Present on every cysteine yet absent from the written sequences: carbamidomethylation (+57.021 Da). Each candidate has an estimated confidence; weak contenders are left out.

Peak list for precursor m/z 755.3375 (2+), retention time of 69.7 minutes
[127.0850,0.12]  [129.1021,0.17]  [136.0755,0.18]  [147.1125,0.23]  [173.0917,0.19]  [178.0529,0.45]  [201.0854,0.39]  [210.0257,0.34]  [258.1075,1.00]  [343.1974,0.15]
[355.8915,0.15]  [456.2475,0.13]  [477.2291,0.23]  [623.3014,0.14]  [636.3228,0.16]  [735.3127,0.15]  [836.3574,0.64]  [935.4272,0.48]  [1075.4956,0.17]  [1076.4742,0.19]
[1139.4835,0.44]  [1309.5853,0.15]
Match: AEGLGM(+15.99)VTEEGSGEK (very strong)
Monoisotopic mass: 1508.6665 Da | Mass error: -4.0 ppm | Backbone bonds with an ion: 8 of 14 | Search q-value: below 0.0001 | Stretches of unproven order: A1-E2, G5-M6, G11-E14
Matched peaks: 129.1021 -> y1-H2O, 147.1125 -> y1, 173.0917 -> a2, 201.0854 -> b2, 258.1075 -> b3, 477.2291 -> y5, 735.3127 -> y7, 836.3574 -> y8, 935.4272 -> y9, 1139.4835 -> y11, 1309.5853 -> y13

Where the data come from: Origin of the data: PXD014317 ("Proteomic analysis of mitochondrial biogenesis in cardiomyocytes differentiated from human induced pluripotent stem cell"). Species listed for the study: Homo sapiens and Mus musculus. The sample: material: heart; time: adult (90 days); extract: mitochondria-enriched protein extract. The digest was prepared with trypsin. Instrument for these spectra: Q Exactive.